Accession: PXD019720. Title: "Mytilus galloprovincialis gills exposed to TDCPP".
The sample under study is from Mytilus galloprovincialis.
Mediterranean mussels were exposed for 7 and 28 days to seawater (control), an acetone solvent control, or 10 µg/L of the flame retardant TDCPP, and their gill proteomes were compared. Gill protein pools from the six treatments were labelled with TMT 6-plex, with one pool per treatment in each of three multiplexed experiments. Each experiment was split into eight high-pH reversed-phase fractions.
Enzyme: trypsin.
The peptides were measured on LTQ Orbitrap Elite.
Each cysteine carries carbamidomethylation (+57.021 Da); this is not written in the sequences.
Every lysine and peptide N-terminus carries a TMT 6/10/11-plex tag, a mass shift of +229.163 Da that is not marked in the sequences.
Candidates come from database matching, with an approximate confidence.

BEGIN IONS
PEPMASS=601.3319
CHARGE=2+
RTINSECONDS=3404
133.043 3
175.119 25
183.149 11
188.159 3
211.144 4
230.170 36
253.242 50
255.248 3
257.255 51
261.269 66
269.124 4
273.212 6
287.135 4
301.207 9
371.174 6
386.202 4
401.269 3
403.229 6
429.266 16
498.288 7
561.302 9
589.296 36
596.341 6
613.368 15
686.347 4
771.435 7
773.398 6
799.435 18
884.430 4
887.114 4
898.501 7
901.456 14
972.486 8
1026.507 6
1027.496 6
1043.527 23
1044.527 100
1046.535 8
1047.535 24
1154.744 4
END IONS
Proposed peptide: AQCPIVER
Chance of being right: 99%
Mods: only the fixed ones
Formula: C48[13C]4H89N14[15N]O15S
Calculated monoisotopic mass: 1200.6488 Da
Precursor error: +0.4 ppm
Share of listed intensity explained: 39%
Bond coverage: 7 of 7
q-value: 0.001
Residues the ladder does not order: none
Fragment assignments:
230.170  tag ion
589.296  b3
175.119  y1
799.435  b5
429.266  b2
613.368  y5
901.456  y7
561.302  a3
301.207  b1
898.501  b6
771.435  a5
371.174  int. CPI
596.341  y5-NH3
773.398  y6
403.229  y3
273.212  a1
287.135  y2-NH3
386.202  y3-NH3
686.347  b4
884.430  y7-NH3
133.043  imm. C(cam)
401.269  a2